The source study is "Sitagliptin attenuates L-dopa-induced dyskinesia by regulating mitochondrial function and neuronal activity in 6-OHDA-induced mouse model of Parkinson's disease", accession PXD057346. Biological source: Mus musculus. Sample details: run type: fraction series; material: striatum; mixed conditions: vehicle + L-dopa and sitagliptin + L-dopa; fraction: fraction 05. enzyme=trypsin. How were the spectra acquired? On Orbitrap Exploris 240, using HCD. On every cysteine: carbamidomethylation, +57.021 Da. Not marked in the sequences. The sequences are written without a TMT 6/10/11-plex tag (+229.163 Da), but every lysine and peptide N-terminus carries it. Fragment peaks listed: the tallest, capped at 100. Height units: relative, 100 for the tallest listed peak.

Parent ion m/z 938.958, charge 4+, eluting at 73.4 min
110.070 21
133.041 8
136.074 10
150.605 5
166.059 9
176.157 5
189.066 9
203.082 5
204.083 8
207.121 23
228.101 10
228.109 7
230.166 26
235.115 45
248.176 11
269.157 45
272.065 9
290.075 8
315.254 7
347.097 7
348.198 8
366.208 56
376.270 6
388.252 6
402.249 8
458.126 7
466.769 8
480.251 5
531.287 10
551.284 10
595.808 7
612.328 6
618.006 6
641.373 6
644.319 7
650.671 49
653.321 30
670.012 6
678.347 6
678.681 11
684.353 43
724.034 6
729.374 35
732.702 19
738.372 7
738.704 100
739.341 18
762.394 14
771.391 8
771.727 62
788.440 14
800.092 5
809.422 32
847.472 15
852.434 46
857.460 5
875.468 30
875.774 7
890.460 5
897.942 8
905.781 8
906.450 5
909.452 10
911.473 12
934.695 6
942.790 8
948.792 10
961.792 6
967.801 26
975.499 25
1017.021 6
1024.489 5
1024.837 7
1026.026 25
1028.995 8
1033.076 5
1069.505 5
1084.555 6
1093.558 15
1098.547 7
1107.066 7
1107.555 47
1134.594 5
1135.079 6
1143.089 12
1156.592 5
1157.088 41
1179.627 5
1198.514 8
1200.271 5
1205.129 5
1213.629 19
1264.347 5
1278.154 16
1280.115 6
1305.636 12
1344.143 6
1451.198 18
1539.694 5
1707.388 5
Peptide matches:
1. KSEEEEDATKDTYVIECEGIGMANPHL (secure)
Mods: only the fixed ones; Elemental formula: C152[13C]12H261N36[15N]3O56S2; Theoretical neutral mass: 3751.8529 Da; Intensity explained: 70%
Peak identities:
  110.070 Imm-H
  133.041 Imm-C(cam)
  136.074 Imm-Y
  189.066 int. GM
  203.082 int. MA
  207.121 int. PH-CO
  230.166 whole tag
  235.115 int. PH
  269.157 y2
  272.065 int. EC-H2O
  290.075 int. EC
  347.097 int. CEG
  348.198 y3-H2O
  366.208 y3
  402.249 b3++
  466.769 b4++
  480.251 y4
  531.287 b5++
  551.284 y5
  595.808 b6++
  612.328 b10+++
  644.319 b7-H2O++
  650.671 b11+++
  653.321 b7++
  684.353 b12+++
  738.704 b13+++
  739.341 y7
  771.727 b14+++
  809.422 b15+++
  852.434 y8
  905.781 b17+++
  909.452 y9
  934.695 p-NH3++++
  948.792 b18+++
  967.801 b19+++
  975.499 b11++
  1017.021 b12-H2O++
  1024.489 b21+++
  1026.026 b12++
  1098.547 b13-H2O++
  1107.555 b13++
  1157.088 b14++
  1198.514 y11
  1205.129 b15-NH3++
  1213.629 b15++
  1278.154 b16++
  1305.636 b7
  1451.198 b19++
  1539.694 y14